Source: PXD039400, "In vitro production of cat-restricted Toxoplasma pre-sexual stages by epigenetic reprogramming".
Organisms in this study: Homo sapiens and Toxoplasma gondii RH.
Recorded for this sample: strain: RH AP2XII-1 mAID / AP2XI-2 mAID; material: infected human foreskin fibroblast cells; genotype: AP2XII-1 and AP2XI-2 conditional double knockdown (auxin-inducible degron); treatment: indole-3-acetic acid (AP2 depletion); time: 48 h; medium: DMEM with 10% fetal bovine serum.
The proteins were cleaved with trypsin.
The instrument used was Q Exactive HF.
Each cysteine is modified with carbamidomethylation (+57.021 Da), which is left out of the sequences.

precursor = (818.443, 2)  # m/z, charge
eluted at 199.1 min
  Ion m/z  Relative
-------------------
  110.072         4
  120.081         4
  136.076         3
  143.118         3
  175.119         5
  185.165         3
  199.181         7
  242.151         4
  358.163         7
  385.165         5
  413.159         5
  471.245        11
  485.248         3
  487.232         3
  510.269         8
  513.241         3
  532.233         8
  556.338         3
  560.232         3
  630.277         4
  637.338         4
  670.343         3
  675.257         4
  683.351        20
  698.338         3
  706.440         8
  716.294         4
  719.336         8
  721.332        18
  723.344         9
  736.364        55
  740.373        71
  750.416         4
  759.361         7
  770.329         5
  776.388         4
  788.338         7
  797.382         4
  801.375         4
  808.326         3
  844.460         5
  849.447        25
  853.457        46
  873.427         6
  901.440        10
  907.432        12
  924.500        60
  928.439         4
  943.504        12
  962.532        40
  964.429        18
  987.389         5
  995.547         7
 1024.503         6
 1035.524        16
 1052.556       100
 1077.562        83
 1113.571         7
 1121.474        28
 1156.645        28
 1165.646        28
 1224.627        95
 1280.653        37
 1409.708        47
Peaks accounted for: 175.119 = y1 +R, 485.248 = y3 +FY, 683.351 = y5 +PT, 740.373 = y6 +G, 853.457 = y7 +L, 924.500 = y8 +A, 1052.556 = y9 +Q, 1165.646 = y10 +I, 1280.653 = y11 +D, 1409.708 = y12 +E, 471.245 = b4, 723.344 = y6-NH3, 1035.524 = y9-NH3, 199.181 = a2, 242.151 = internal IQ, 358.163 = internal LED, 120.081 = immonium F, 136.076 = immonium Y
Rank 1: LLEDIQALGPTFYR (99%)
Calculated mass: 1634.8668 Da
Share of listed intensity explained: 45%
Bonds covered: 10 of 13
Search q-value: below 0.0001
Protein: RING-type domain-containing protein (BN1205_085345, V4Z0Z2)
Measured neutral mass: 1634.871 Da
Residues whose order the peaks leave open: P10-T11, F12-Y13